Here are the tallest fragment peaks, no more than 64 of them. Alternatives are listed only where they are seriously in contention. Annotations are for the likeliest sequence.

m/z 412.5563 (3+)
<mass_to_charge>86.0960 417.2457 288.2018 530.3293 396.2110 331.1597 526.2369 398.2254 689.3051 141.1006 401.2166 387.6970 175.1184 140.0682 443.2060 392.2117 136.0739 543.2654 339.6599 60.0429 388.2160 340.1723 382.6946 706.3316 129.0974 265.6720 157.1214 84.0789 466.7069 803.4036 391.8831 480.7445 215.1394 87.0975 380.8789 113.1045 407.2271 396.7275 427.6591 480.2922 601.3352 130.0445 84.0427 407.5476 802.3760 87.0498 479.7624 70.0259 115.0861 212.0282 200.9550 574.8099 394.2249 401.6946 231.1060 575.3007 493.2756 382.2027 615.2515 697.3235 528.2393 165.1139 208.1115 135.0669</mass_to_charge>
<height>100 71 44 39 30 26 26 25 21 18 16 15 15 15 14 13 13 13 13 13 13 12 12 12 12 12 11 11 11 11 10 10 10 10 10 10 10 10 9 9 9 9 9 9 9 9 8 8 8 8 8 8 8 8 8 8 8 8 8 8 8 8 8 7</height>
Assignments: [(175.1184, "y1"), (288.2018, "y2"), (417.2457, "y3"), (530.3293, "y4"), (265.6720, "y4^2"), (574.8099, "y8^2"), (543.2654, "b4"), (706.3316, "b5"), (526.2369, "b4-NH3"), (689.3051, "b5-NH3"), (802.3760, "b6-NH3"), (401.6946, "b6-NH3^2"), (86.0960, "immonium L/I"), (136.0739, "immonium Y")]
Assignment: SFHK[+43.0058]YLEIR
P(correct): 80%
Next best: [+43.0058]-SFHKYLEIR (5%)
Protein match: Mitochondrial glycoprotein (L484_009891, W9S1Z5)
Protein positions: 215-223
Neutral mass: 1234.647 Da

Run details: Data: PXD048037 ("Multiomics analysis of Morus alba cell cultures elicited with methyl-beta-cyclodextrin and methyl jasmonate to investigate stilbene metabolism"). Material from Morus alba was analysed. Cleavage enzyme: trypsin. Instrument used: 6550 iFunnel Q-TOF LC/MS. Fragmentation used: CID.